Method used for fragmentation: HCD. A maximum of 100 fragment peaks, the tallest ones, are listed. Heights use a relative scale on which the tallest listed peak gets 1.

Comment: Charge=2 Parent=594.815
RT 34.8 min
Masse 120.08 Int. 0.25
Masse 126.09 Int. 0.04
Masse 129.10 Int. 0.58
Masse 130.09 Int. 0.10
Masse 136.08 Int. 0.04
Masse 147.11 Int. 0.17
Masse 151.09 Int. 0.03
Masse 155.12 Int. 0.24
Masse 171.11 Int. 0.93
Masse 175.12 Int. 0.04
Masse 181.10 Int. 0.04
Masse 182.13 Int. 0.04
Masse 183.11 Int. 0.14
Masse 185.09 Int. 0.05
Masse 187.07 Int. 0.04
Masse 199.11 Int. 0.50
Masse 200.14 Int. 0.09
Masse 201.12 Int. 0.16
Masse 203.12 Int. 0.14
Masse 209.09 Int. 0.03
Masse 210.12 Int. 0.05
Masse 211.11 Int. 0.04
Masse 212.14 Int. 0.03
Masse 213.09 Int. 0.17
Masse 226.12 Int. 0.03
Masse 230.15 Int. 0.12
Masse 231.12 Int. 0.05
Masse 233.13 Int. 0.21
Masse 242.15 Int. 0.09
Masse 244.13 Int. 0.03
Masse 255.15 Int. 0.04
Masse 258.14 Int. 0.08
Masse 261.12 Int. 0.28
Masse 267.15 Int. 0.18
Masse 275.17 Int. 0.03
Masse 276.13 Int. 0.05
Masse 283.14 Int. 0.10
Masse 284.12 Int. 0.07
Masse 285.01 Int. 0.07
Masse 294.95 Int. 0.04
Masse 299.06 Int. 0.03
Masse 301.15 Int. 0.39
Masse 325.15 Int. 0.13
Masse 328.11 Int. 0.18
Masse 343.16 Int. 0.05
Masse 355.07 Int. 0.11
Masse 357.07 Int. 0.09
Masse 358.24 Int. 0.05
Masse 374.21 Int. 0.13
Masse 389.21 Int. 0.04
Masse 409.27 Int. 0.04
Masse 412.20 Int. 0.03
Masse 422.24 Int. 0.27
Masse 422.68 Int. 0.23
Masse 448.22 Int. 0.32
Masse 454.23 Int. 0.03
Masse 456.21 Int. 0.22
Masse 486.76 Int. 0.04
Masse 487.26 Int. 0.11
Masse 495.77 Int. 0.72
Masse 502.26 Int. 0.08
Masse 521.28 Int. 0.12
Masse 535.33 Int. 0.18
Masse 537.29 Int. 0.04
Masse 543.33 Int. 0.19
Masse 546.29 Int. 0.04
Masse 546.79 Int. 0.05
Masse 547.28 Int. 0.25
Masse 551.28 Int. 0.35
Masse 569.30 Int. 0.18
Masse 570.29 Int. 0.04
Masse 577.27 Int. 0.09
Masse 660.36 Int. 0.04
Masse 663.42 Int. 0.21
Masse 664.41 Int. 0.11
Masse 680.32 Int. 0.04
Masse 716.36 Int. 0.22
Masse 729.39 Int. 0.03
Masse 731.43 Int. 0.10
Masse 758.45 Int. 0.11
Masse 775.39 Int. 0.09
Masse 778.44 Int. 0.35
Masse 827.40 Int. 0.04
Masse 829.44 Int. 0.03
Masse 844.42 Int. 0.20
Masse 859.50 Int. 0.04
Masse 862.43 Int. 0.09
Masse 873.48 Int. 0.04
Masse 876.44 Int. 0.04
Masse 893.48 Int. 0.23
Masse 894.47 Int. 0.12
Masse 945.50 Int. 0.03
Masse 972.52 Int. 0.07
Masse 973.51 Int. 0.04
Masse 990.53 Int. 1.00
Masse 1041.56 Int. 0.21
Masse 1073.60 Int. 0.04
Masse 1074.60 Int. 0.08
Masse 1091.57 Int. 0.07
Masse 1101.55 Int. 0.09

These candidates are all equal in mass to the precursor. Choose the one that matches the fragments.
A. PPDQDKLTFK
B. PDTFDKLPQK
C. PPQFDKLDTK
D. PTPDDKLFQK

It is D, PTPDDKLFQK. b and y ions with a match: 3 for A, 5 for B, 3 for C and 12 for D.

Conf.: confident, 99%
Peak assignments: imm. F (120.08), y1-H2O (129.10), y1-NH3 (130.09), y1 (147.11), a2 (171.11), b2-H2O (181.10), b2 (199.11), y2-NH3 (258.14), y2 (275.17), int. PDD (328.11), y3 (422.24), int. PDDK (456.21), y8-H2O++ (486.76), y8-NH3++ (487.26), y8++ (495.77), y4 (535.33), y9++ (546.29), y9++ M+1 (546.79), int. PDDKL (569.30), y5 (663.42), int. PDDKLF (716.36), y6 (778.44), y7-NH3 (876.44), y7 (893.48), y8-H2O (972.52), y8-NH3 (973.51), y8 (990.53), y9 (1091.57)